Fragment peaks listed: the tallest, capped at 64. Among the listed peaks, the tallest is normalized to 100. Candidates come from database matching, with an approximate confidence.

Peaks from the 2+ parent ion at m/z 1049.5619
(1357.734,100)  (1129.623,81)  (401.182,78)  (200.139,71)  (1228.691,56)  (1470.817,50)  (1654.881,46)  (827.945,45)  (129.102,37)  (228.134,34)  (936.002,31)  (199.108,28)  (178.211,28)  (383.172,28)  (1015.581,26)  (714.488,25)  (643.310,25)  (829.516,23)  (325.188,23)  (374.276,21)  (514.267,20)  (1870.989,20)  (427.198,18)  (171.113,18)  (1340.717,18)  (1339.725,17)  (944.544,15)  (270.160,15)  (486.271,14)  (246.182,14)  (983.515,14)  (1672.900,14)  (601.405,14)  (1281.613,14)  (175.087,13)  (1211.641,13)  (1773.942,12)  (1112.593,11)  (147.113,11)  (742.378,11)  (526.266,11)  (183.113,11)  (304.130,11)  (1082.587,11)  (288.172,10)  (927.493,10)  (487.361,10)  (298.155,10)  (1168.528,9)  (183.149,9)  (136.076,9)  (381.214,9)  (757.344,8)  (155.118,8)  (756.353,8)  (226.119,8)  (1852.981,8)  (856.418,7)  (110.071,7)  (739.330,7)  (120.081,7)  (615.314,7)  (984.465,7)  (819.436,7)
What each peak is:
1357.734	y12
1129.623	y10
401.182	internal-PTW[+15.9949]
200.139	a2
1228.691	y11
1470.817	y13
1654.881	y14-H2O
827.945	y14-H2O^2
129.102	y1-H2O
228.134	b2
936.002	y16^2
199.108	internal-PT
383.172	internal-PTW[+15.9949]-H2O
1015.581	y9
714.488	y6
643.310	internal-PTW[+15.9949]IE
829.516	y7
325.188	b3
374.276	y3
514.267	internal-LPTW[+15.9949]
1870.989	y16
171.113	internal-PT-CO
1340.717	y12-NH3
1339.725	y12-H2O
944.544	y8
246.182	y2
1672.900	y14
601.405	y5
1773.942	y15
1112.593	y10-NH3
147.113	y1
742.378	internal-PTW[+15.9949]IEV
304.130	internal-TW[+15.9949]
487.361	y4
Top hit: NLPTW[+15.9949]IEVNADDLNIKVK [almost certain, 99%]
Chemical formula: C94H152N24O30
Monoisotopic mass: 2097.1106 Da
Mass error: -0.7 ppm
Matched intensity: 77%
Backbone bonds with an ion: 16 of 17
Order taken from the database: N1-L2

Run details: Derived from Borreliella burgdorferi. Experimental condition: run type: fraction series; strain: B31-5A4; extract: total proteome, high pH reversed-phase fractionation; fraction: fraction 6.